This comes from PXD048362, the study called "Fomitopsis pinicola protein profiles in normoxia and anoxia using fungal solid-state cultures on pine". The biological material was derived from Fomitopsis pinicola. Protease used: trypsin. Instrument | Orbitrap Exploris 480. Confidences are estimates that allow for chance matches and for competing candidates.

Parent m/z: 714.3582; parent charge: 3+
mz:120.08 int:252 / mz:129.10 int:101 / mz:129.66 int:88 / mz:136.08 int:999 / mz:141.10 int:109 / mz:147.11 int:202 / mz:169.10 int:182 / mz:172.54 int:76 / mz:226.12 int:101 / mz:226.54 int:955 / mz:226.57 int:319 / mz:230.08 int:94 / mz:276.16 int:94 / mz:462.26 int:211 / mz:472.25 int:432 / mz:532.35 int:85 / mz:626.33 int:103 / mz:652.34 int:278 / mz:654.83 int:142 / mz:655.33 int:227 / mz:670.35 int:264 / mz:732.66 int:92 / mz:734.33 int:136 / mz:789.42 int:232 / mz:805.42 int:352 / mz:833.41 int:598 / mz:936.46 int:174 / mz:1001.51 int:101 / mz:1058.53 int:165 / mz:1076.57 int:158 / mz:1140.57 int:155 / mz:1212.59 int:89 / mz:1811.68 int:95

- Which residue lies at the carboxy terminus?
  K = lysine.

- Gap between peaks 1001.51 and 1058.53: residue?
  The gap comes to 57.02. The residue that fits is glycine (G), residue mass 57.02.

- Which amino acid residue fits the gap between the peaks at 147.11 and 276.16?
  Between the peaks lies a gap of 129.05, matching glutamate (E), for which the residue mass is 129.04.

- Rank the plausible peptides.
  VRTDPTYPAGFM[Oxidation]DVISVEK
Conf.: 99%

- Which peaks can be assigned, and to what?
  * 120.08 = b2-NH3^2
* 129.10 = y1-H2O
* 136.08 = Imm-Y
* 141.10 = internal PA-CO
* 147.11 = y1
* 169.10 = internal PA
* 226.12 = internal PAG
* 276.16 = y2
* 462.26 = y4
* 472.25 = b4
* 652.34 = b6-H2O
* 654.83 = y12^2
* 655.33 = y12^2+i
* 670.35 = b6
* 734.33 = b13^2
* 805.42 = a7
* 833.41 = b7
* 936.46 = y8
* 1001.51 = b9
* 1058.53 = b10
* 1076.57 = y10-CH4SO
* 1140.57 = y10

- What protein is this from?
  40S ribosomal protein S4 (FOMPIDRAFT_1022605, S8EEK6, Fomitopsis schrenkii), residues 58 to 76.